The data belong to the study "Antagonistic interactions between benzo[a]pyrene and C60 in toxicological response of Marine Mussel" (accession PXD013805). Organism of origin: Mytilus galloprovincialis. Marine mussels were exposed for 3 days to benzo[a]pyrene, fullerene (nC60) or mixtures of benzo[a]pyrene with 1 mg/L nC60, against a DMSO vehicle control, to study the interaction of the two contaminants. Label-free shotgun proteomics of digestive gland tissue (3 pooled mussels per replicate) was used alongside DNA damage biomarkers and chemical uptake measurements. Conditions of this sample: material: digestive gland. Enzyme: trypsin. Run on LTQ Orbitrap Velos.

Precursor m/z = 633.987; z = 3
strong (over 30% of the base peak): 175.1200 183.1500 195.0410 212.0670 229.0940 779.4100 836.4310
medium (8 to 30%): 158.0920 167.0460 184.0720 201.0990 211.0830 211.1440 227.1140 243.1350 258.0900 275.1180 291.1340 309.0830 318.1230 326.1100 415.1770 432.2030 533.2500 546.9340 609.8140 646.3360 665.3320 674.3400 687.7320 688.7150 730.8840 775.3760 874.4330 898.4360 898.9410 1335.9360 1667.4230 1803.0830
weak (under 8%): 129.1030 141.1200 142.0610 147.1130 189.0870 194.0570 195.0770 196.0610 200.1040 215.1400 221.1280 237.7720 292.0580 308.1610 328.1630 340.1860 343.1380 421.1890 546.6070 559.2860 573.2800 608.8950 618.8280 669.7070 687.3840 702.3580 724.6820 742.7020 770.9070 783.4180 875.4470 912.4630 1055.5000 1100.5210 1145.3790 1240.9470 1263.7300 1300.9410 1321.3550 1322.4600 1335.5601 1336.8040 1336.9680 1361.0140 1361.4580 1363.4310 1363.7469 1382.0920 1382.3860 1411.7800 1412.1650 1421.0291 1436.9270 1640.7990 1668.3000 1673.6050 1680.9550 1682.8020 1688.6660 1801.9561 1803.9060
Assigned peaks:
175.12 → y1 +R
432.20 → y3 +PC(+57.02)
533.25 → y4 +T
646.34 → y5 +L
775.38 → y6 +E
874.43 → y7 +V
559.29 → y9^2+ +SR
609.81 → y10^2+ +T
674.34 → y11^2+ +E
730.88 → y12^2+ +L
779.41 → y13^2+ +P
836.43 → y14^2+ +N
229.09 → b2 +NN
343.14 → b3 +N
158.09 → y1-NH3
318.12 → y2-NH3
415.18 → y3-NH3
665.33 → y11-H2O^2+
770.91 → y13-NH3^2+
211.08 → b2-H2O
212.07 → b2-NH3
326.11 → b3-NH3
201.10 → a2
183.15 → int. PL-CO
189.09 → int. TS
211.14 → int. PL
215.14 → int. LT
243.14 → int. LE
258.09 → int. PC(+57.02)
340.19 → int. PLE
Call: NNNPLETSRVELTPC(+57.02)R [high]
Modifications: carbamidomethylation on C15
Intensity explained: 53%
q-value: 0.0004
Protein: Uncharacterized protein (MGAL_10B064201, A0A8B6GK39)
Residues: 118-133
Measured neutral mass: 1898.939 Da
Stretches of unproven order: S8-R9, P14-C15